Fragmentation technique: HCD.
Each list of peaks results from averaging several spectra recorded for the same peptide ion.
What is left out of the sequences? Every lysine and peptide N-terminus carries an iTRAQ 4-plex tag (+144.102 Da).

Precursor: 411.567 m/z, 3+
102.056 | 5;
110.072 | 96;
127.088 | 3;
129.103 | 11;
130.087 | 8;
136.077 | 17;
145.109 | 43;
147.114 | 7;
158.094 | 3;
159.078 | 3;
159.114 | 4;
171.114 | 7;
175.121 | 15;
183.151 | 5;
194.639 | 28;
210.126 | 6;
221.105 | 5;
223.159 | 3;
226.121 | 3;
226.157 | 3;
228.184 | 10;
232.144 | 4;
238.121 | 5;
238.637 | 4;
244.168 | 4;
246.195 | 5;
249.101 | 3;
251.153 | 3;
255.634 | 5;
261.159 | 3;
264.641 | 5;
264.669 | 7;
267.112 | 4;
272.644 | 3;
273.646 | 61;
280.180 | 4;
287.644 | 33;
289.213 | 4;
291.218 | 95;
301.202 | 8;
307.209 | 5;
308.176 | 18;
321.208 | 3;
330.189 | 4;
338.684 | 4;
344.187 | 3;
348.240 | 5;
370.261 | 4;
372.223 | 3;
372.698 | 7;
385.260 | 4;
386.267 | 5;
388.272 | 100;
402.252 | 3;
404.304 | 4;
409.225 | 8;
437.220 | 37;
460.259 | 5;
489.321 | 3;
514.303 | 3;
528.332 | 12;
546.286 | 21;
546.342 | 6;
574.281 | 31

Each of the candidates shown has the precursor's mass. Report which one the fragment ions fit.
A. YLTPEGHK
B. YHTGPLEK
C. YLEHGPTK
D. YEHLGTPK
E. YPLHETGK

Best fit: D
Match counts for b and y ions: 2 for A, 4 for B, 6 for C, 11 for D and 3 for E.

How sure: confident, 99%
Assigned peaks: y2 (388.272), immonium H (110.072), y1 (291.218), whole tag (145.109), b2 (437.220), b3++ (287.644), b3 (574.281), y2++ (194.639), a3 (546.286), b1 (308.176), immonium Y (136.077), y4-H2O (528.332), a2 (409.225), y4-H2O++ (264.669), int(LG) (171.114), b5++ (372.698), y4 (546.342), immonium E (102.056), y2-H2O (370.261), a1 (280.180), int(EH) (267.112), int(GT) (159.078), int(HL) (251.153), int(EH-H2O) (249.101), b4++ (344.187), int(HL-CO) (223.159), y3 (489.321)